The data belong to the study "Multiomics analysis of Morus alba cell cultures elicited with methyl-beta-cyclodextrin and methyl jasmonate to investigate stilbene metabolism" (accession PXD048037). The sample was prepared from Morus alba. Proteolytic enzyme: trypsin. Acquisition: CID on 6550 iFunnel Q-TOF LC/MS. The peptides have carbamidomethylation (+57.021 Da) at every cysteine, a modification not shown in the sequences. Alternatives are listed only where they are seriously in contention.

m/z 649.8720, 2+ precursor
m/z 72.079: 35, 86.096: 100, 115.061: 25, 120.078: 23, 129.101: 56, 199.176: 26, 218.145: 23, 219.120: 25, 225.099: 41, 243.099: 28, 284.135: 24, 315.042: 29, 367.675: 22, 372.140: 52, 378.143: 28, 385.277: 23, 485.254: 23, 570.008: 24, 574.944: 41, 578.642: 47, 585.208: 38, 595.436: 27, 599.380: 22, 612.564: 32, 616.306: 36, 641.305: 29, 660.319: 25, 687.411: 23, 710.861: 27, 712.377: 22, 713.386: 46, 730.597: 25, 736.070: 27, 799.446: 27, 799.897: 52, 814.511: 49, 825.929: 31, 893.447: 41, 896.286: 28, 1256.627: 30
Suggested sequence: [Acetyl]-AEELKVEIIGR
Match probability: 90%
PTMs: acetylation on the N-terminus
Elemental formula: C57H99N15O19
Monoisotopic mass: 1297.7242 Da
Precursor mass error: +4.1 ppm
Share of listed intensity explained: 21%
Bonds covered: 4 of 10
Neutral mass: 1297.729 Da
Identified fragments: y7+ at 814.511; b2+ at 243.099; b3+ at 372.140; b6+ at 712.377; imm(V) at 72.079; imm(L/I) at 86.096